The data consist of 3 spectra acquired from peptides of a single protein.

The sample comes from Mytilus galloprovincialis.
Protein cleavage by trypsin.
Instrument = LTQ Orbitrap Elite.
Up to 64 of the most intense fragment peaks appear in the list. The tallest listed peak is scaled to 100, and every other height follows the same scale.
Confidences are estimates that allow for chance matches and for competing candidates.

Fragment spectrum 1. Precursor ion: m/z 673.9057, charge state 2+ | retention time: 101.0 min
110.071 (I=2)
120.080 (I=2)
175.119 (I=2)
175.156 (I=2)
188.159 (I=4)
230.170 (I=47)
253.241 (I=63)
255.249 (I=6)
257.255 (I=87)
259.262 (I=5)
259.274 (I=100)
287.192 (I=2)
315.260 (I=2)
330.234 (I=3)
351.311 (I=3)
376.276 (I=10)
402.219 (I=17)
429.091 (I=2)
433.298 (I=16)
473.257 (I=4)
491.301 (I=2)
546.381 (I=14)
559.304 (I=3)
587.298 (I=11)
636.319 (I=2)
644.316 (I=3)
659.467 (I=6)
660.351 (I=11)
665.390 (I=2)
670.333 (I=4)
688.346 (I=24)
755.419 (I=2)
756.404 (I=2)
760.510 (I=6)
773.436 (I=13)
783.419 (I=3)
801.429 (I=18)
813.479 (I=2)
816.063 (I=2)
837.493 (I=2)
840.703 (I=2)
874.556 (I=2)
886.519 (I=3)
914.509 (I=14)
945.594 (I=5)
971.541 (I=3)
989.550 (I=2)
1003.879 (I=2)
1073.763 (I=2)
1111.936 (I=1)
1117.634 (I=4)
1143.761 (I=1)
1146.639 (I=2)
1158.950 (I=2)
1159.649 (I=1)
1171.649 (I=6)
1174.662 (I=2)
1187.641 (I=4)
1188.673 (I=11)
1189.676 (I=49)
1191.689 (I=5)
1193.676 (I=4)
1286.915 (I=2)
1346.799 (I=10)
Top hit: (+229.16)-GDANTILGK(+229.16) - 99%
Explained peaks:
cleaved tag	230.170
b(5)	688.346
b(6)	801.429
b(2)	402.219
y(2)	433.298
y(3)	546.381
b(7)	914.509
a(6)	773.436
a(5)	660.351
b(4)	587.298
precursor	1346.799
y(1)	376.276
y(4)	659.467
y(5)	760.510
y(7)	945.594
b(3)	473.257
b(5)-H2O	670.333
a(4)	559.304
b(8)	971.541
a(7)	886.519
b(6)-H2O	783.419
y(4)++	330.234
b(1)	287.192
y(6)	874.556
precursor-NH3++	665.390

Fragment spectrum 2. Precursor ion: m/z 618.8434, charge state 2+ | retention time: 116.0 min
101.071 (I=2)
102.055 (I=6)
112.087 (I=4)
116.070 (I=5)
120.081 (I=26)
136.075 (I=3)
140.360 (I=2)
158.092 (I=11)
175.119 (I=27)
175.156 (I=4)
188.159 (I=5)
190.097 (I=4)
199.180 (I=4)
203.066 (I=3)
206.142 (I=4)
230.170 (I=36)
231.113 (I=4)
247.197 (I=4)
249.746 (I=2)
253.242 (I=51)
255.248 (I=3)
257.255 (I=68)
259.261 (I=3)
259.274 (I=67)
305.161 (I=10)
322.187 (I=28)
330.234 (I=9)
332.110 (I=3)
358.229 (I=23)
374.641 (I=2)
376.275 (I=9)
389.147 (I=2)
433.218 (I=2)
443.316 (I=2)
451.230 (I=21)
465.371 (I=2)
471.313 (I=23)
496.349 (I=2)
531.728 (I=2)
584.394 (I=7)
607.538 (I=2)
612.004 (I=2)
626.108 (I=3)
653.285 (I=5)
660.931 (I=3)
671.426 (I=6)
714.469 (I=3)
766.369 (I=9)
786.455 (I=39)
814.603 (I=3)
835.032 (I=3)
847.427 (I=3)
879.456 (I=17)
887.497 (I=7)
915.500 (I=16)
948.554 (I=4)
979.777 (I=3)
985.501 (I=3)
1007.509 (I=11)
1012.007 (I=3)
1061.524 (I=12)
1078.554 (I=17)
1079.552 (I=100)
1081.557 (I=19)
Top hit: (+229.16)-QLLSDEFR - 99%
Explained peaks:
b(5)	786.455
cleaved tag	230.170
y(2)	322.187
y(1)	175.119
immonium F	120.081
b(2)	471.313
b(1)	358.229
y(3)	451.230
y(7)	879.456
b(6)	915.500
y(1)-NH3	158.092
y(2)-NH3	305.161
a(1)	330.234
y(6)	766.369
b(3)	584.394
b(4)	671.426
immonium E	102.055
y(5)	653.285
immonium R-NH3	112.087
internal SDE	332.110
a(2)	443.316
immonium Q	101.071
y(3)-H2O	433.218

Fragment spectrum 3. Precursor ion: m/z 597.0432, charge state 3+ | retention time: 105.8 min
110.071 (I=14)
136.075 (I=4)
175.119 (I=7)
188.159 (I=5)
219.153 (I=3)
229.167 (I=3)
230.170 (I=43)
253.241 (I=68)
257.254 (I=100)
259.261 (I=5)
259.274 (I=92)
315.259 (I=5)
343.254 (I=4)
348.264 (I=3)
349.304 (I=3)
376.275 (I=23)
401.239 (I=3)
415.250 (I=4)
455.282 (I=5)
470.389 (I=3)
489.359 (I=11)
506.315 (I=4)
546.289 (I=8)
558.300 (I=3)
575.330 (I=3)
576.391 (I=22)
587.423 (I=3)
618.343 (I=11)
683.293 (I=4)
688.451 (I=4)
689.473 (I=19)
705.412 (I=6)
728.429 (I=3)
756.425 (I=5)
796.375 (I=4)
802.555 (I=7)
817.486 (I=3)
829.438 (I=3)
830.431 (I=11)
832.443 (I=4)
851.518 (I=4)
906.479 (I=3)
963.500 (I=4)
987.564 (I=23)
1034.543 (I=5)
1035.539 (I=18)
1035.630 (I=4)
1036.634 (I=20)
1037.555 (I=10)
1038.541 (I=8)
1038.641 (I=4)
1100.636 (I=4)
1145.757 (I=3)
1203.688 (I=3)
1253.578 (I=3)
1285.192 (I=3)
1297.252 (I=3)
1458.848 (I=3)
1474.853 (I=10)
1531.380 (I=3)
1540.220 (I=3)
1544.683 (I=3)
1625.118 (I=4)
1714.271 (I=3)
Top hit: (+229.16)-K(+229.16)GNNDILSLK(+229.16) - 99%
Explained peaks:
cleaved tag	230.170
b(5)	987.564
y(1)	376.275
y(3)	576.391
y(4)	689.473
y(2)	489.359
y(5)	802.555
b(6)	1100.636
b(1)	587.423

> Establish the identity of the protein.
Laminin, beta 1 (MGAL_10B068290, A0A8B6D042).